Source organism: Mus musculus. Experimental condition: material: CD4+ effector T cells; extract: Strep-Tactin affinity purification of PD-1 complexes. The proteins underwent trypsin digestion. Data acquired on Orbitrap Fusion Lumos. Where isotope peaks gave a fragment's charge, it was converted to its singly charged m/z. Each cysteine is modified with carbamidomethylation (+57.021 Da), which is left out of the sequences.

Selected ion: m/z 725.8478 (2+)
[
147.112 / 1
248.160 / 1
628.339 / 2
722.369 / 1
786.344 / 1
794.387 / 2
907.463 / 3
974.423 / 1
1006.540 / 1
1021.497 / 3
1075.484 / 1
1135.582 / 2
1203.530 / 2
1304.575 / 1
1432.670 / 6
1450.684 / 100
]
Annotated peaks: 147.112 is y(1), 248.160 is y(2), 794.387 is y(7), 907.463 is y(8), 1006.540 is y(9), 786.344 is b(6), 974.423 is b(8), 1075.484 is b(9), 1203.530 is b(10), 1304.575 is b(11), 1450.684 is precursor
Best hit: M[Oxidation]WE[Dehydrated]VLESTTQTK - 0.25